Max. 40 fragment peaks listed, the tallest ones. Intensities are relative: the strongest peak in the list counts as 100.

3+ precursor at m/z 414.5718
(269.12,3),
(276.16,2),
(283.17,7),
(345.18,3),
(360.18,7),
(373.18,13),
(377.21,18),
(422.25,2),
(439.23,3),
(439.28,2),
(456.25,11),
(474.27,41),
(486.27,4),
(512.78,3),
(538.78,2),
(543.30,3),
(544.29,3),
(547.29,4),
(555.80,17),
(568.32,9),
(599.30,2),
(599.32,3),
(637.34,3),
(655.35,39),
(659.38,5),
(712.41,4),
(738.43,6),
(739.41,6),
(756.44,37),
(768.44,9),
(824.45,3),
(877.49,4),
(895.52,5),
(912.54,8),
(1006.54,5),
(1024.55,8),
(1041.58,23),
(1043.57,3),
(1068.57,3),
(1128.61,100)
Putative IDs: {"LSERPGKPTTR": "99%"}
Precursor error: +3.8 ppm
Intensity explained: 70%
Cleavages seen: 8 of 10
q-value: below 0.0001
Protein match: Pseudouridine synthase (CCNA_00230, A0A0H3C6A3)
Position in protein: 393-403
Neutral mass: 1240.694 Da
Order not fixed by the main ion series: G6-K7, T10-R11
Peak annotations: y10 1128.61; y4 474.27; y7 756.44; y9 1041.58; y3 377.21; int SER 373.18; b7 768.44; y8 912.54; y9-NH3 1024.55; y3-NH3 360.18; int PGK 283.17; y7-NH3 739.41; y7-H2O 738.43; y8-NH3 895.52; y6 659.38; b4 486.27; y9-NH3^2 512.78; int RPGK 439.28; y2 276.16

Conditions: Sampled organism(s): Caulobacter vibrioides NA1000. The sample: strain: NA1000; material: whole cells. The peptides result from digestion with trypsin. Instrument for these spectra: timsTOF Pro.